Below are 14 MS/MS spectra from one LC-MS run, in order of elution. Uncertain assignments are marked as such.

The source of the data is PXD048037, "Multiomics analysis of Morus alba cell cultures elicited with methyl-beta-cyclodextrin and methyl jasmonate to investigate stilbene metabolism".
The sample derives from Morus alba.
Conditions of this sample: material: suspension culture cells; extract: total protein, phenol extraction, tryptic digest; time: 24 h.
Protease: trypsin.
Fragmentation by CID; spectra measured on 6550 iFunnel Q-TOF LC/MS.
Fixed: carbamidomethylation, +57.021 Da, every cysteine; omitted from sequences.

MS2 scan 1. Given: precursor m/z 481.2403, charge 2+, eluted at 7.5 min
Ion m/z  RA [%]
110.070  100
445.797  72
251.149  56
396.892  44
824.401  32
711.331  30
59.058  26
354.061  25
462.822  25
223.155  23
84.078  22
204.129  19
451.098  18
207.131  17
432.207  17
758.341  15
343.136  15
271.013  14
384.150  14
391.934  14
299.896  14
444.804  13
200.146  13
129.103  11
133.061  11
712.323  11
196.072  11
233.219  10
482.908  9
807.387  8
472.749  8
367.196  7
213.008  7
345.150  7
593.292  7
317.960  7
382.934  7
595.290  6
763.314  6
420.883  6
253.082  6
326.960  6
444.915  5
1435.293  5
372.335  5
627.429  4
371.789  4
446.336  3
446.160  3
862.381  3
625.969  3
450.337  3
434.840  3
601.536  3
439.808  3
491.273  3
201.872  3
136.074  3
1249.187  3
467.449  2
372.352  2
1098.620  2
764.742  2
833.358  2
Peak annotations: y3 367.196 | y6 711.331 | y7 824.401 | b2 251.149 | b5 595.290 | b6 758.341 | y1-18 129.103 | y7-17 807.387 | a2 223.155 | imm H 110.070 | imm Y 136.074
Peptide candidates: {"HLSEQYGK": "strong, 95%"}
Explained intensity: 34%

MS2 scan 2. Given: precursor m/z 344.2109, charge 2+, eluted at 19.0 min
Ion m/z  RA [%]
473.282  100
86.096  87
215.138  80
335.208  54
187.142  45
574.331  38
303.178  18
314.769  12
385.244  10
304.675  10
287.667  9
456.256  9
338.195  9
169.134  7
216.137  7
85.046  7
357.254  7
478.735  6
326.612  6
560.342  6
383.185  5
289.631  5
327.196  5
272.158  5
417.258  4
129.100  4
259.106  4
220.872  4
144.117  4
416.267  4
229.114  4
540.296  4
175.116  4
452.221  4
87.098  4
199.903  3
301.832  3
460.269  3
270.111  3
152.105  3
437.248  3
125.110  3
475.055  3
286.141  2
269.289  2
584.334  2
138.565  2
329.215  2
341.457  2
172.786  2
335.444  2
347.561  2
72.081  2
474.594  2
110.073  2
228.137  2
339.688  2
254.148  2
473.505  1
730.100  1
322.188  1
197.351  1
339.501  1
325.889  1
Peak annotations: y1 175.116 | y3 303.178 | y4 416.267 | y5 473.282 | y6 574.331 | y6^2 287.667 | b2 215.138 | b3 272.158 | b4 385.244 | y5-17 456.256 | b3-18 254.148 | a2 187.142 | precursor-18^2 335.208 | imm L/I 86.096 | imm L/I isotope 87.098
Peptide candidates: {"LTGLGAR": "strong, 90%"}
Explained intensity: 72%

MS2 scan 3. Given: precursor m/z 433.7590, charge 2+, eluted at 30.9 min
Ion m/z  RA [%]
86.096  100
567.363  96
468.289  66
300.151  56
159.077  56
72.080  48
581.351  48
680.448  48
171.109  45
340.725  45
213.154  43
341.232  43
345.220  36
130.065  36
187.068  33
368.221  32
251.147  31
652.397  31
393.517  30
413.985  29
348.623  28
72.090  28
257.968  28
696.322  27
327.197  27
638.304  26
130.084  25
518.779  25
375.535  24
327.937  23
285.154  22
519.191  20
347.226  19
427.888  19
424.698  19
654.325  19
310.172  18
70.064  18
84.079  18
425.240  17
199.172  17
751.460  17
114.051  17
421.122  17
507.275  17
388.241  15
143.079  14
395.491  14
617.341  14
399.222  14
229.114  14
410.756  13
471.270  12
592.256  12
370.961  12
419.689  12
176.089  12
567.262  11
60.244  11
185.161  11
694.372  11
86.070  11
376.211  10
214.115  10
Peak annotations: y4 468.289 | y5 567.363 | y6 680.448 | y6^2 340.725 | b2 187.068 | b3 300.151 | b4 399.222 | y1-17 130.084 | a2 159.077 | precursor-17^2 425.240 | imm V 72.080 | imm L/I 86.096
Peptide candidates: {"DALVAHLK": "moderate, 70%", "something unlisted": "very weak, 30%"}

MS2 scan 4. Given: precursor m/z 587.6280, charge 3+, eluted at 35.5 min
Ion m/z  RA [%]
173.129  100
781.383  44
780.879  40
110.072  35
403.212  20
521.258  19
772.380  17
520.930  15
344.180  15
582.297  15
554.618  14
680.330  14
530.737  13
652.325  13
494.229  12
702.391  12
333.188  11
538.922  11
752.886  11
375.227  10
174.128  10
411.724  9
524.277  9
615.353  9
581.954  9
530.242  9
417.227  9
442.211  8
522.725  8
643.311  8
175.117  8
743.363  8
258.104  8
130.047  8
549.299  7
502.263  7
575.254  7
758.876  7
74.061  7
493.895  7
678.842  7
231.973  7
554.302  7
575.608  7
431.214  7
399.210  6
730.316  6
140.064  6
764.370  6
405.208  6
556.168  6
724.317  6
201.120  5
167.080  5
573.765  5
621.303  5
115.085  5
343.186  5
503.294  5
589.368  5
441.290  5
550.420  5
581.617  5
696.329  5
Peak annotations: y1 175.117 | y3 403.212 | y5 615.353 | y6 702.391 | y11^2 652.325 | y14^2 780.879 | b2 201.120 | b7 724.317 | b10^2 530.242 | b11^2 573.765 | y6-17^2 343.186 | y7-17^2 411.724 | y11-18^2 643.311 | y12-18^2 678.842 | y13-18^2 743.363 | y14-17^2 772.380 | b12-18^2 621.303 | a1 74.061 | a2 173.129 | a7 696.329 | precursor-18^3 581.617 | precursor-17^3 581.954 | GEA internal 258.104 | imm H 110.072 | y14^2 isotope 781.383
Peptide candidates: {"TVGEAHETPHSLVPMR": "strong, 90%"}
Explained intensity: 54%

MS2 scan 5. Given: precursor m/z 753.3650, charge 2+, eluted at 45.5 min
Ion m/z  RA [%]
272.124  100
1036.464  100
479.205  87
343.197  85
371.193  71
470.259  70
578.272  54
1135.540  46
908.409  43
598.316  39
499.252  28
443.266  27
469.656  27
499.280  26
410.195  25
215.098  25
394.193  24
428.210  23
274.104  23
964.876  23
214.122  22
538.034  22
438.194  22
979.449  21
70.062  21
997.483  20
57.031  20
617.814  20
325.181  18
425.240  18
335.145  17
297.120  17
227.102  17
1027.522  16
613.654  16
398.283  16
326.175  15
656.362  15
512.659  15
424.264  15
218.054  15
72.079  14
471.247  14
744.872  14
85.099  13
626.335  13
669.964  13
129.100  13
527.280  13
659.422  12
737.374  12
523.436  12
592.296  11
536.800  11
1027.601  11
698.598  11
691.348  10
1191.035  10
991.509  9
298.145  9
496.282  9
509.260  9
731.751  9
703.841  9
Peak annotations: y2 335.145 | y4 479.205 | y5 578.272 | y6 691.348 | y8 908.409 | y9 979.449 | y10 1036.464 | y11 1135.540 | y12^2 617.814 | y14^2 703.841 | b3 272.124 | b4 371.193 | b5 470.259 | b6 527.280 | b7 598.316 | b11 1027.522 | a2 129.100 | a4 343.197 | imm V 72.079
Peptide candidates: {"VGDVVGAGCLVGSCR": "very strong, 99%"}
Explained intensity: 52%

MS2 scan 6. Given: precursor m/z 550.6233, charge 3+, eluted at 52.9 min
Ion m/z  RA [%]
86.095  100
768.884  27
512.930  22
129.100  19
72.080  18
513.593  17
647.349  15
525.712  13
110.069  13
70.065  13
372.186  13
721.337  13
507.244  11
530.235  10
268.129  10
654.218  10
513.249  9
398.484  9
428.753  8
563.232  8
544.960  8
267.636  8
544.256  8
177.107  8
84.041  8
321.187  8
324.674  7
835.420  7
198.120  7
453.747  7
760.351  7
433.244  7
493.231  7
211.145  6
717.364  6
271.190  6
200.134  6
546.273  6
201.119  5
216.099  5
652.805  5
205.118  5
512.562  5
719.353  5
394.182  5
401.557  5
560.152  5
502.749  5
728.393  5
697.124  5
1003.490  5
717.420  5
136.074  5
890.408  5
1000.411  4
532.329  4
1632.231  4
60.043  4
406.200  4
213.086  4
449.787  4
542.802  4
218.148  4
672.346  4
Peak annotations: y2 218.148 | y4 433.244 | y8 890.408 | y9 1003.490 | y14^2 768.884 | b2 211.145 | b5^2 267.636 | b6 647.349 | y1-18 129.100 | y7-18^2 372.186 | imm S 60.043 | imm P 70.065 | imm L/I 86.095 | imm H 110.069
Peptide candidates: {"IPDAHLLEQAEQSAK": "very strong, 99%"}
Explained intensity: 40%

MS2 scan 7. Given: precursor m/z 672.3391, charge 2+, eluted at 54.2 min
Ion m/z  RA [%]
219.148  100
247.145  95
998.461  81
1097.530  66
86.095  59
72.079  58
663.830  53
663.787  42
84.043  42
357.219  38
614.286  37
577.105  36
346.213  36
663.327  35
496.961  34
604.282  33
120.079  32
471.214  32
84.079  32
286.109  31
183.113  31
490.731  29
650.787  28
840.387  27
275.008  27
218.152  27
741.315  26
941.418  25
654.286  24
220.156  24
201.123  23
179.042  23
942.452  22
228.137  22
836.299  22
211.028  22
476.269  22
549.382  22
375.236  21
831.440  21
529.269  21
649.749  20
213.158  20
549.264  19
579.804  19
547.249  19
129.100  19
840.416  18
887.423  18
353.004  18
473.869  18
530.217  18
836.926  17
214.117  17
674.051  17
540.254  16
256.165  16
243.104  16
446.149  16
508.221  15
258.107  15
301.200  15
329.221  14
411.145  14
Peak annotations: y2 218.152 | y5 654.286 | y6 741.315 | y7 840.387 | y9 998.461 | y10 1097.530 | y10^2 549.264 | b2 247.145 | b3 346.213 | y2-17 201.123 | y4-17 508.221 | y9-18^2 490.731 | y10-18^2 540.254 | y11-17^2 614.286 | a2 219.148 | precursor-18^2 663.327 | precursor-17^2 663.830 | imm V 72.079 | imm F 120.079
Peptide candidates: {"VFVGTVSEFCAK": "very strong, 99%"}
Explained intensity: 43%

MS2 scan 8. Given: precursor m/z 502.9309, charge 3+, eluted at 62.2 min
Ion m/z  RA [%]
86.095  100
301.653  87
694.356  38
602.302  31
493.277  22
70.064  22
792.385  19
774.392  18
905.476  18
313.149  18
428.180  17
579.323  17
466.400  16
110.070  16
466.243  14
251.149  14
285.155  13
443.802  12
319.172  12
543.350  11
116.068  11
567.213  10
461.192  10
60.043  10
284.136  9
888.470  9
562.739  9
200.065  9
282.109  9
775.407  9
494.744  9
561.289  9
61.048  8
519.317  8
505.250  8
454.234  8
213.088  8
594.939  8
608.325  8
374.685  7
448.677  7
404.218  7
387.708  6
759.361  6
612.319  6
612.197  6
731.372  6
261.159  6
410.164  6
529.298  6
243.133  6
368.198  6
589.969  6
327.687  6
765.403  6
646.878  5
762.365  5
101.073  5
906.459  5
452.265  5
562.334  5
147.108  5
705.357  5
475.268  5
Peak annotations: y3 319.172 | y4 505.250 | y5 602.302 | y5^2 301.653 | b2 251.149 | b4 493.277 | b6 705.357 | b7 792.385 | b8 905.476 | b4-18 475.268 | PD internal 213.088 | LE internal 243.133 | PW internal 284.136 | imm P 70.064 | imm L/I 86.095 | imm H 110.070
Peptide candidates: {"HLLEPDSLPWSGR": "very strong, 99%"}
Explained intensity: 46%

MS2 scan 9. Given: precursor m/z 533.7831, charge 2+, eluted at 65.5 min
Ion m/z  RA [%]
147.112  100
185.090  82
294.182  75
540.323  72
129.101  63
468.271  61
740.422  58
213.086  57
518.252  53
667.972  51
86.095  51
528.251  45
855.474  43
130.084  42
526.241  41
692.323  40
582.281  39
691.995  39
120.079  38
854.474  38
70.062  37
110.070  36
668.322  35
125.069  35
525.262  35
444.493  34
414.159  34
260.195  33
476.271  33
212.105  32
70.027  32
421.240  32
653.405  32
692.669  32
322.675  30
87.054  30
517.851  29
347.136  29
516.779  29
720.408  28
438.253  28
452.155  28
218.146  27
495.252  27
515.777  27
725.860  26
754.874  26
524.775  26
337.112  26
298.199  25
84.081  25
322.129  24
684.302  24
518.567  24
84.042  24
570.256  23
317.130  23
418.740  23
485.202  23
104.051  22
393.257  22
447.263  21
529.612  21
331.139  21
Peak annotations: y1 147.112 | y2 294.182 | y3 393.257 | y4 540.323 | y5 653.405 | y6 740.422 | y7 854.474 | y8^2 476.271 | b2 213.086 | b4 414.159 | y1-18 129.101 | y1-17 130.084 | y7-18^2 418.740 | a2 185.090 | precursor-18^2 524.775 | precursor-17^2 525.262 | SIFV internal 447.263 | imm P 70.062 | imm K-17 84.081 | imm L/I 86.095 | imm N 87.054 | imm F 120.079
Peptide candidates: {"DPNSIFVFK": "very strong, 99%"}
Explained intensity: 43%

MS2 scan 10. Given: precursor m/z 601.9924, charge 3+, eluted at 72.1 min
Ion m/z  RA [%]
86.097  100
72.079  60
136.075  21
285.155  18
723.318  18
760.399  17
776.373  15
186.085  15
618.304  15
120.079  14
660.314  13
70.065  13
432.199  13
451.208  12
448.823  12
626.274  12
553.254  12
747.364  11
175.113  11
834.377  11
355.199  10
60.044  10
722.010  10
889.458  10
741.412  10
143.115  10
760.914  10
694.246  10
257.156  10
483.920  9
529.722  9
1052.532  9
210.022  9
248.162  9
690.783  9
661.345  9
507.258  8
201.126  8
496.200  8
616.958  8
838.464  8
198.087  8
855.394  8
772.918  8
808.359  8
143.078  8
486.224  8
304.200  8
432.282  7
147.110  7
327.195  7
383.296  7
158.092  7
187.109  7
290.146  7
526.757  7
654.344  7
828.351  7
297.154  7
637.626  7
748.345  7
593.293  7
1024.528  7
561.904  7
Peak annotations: y1 147.110 | y2 248.162 | y6 661.345 | y7 776.373 | y8 889.458 | y9 1052.532 | y9^2 526.757 | y14^2 760.399 | b2 186.085 | b3 285.155 | a2 158.092 | a3 257.156 | imm S 60.044 | imm P 70.065 | imm V 72.079 | imm L/I 86.097 | imm Y 136.075
Peptide candidates: {"NAVPGSILYLDGNLETK": "strong, 90%"}
Explained intensity: 44%

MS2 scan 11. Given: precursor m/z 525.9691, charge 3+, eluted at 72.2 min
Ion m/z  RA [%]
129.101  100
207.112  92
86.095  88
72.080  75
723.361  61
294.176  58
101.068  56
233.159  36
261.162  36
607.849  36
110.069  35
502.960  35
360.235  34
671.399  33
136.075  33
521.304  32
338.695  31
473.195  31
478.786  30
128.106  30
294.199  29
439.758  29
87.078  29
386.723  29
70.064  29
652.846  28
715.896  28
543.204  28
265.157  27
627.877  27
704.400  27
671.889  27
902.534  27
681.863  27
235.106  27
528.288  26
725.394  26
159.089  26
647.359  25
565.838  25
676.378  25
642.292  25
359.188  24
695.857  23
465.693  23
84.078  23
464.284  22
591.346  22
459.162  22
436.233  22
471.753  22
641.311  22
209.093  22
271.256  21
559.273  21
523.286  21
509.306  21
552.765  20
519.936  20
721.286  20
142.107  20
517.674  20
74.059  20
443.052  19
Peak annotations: y1^2 74.059 | y2 294.176 | y4 464.284 | y5 521.304 | y12^2 671.399 | b2 235.106 | b8^2 471.753 | b9^2 528.288 | y1-18 129.101 | a2 207.112 | imm L/I 86.095 | imm H 110.069 | imm Y 136.075
Peptide candidates: {"AYKDTLLHLGGLFK": "strong, 90%"}
Explained intensity: 29%

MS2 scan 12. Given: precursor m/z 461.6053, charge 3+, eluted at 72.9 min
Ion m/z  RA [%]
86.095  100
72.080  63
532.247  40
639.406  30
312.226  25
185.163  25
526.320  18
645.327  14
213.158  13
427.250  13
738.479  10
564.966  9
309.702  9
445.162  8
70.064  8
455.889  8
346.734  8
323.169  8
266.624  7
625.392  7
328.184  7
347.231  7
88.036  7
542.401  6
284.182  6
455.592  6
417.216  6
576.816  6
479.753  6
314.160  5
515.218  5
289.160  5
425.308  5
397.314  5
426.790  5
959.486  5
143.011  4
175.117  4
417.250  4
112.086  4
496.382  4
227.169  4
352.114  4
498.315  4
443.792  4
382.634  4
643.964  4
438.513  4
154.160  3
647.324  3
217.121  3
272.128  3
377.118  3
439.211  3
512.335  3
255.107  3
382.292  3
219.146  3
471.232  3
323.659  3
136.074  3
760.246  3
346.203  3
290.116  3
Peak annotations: y1 175.117 | y2 289.160 | y3 417.216 | y4 532.247 | y4^2 266.624 | y5 645.327 | y5^2 323.169 | y8^2 479.753 | b2 213.158 | b3 312.226 | b4 425.308 | b6 639.406 | b7 738.479 | y4-17 515.218 | y5-18^2 314.160 | y8-17^2 471.232 | y10-18^2 576.816 | a2 185.163 | a4 397.314 | precursor-18^3 455.592 | IVD internal 328.184 | VIVD internal 427.250 | imm V 72.080 | imm L/I 86.095 | imm R-17 112.086
Peptide candidates: {"LVVIVDVIDQNR": "very strong, 99%"}
Explained intensity: 68%

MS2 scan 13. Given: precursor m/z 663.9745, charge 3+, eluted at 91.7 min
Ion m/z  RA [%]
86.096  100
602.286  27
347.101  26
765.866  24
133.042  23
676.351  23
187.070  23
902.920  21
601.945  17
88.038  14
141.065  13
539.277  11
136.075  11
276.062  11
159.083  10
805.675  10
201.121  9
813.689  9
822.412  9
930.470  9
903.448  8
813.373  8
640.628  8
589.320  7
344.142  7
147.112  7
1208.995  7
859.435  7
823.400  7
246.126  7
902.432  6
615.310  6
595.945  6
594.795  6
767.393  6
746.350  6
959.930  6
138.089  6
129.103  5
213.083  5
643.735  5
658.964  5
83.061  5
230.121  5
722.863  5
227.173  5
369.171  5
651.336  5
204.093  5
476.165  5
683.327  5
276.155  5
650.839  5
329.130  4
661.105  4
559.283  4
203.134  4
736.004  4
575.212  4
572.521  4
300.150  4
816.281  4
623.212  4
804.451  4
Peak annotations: y1 147.112 | y5 615.310 | y6 746.350 | y7 859.435 | y8 930.470 | y11^2 650.839 | y13^2 765.866 | y14^2 822.412 | y15^2 902.432 | y16^2 959.930 | b2 187.070 | b3 347.101 | b5 575.212 | y1-18 129.103 | imm L/I 86.096 | imm D 88.038 | imm C(cam) 133.042 | y11^2 isotope 651.336
Peptide candidates: {"ADCLDDLAWAIMHETTK": "very strong, 99%"}
Explained intensity: 45%

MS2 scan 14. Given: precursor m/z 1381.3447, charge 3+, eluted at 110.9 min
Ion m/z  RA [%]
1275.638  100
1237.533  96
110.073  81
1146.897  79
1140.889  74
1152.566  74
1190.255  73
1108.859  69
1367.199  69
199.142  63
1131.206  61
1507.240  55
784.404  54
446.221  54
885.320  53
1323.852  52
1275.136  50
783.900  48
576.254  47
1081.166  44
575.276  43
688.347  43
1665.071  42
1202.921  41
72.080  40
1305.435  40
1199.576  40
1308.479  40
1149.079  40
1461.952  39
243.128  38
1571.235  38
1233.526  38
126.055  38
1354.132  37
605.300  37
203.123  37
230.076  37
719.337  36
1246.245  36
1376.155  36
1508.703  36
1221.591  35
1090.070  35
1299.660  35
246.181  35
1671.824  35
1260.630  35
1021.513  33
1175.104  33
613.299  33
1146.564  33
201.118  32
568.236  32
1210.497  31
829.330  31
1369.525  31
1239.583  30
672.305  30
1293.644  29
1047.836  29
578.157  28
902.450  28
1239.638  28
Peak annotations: y4 446.221 | y5 575.276 | y6 688.347 | b5 605.300 | b20^2 1021.513 | b21^2 1090.070 | b23^2 1175.104 | b24^2 1239.638 | b25^2 1275.136 | b27^2 1367.199 | y2-18 230.076 | y7-17 784.404 | y22-17^2 1221.591 | b12-17^2 613.299 | b16-18^2 783.900 | imm V 72.080 | imm H 110.073 | b25^2 isotope 1275.638
Peptide candidates: {"FRSDVPQGGLANVAATVMNLHGLEAPSNYETTLIEVVDN": "strong, 90%"}
Explained intensity: 30%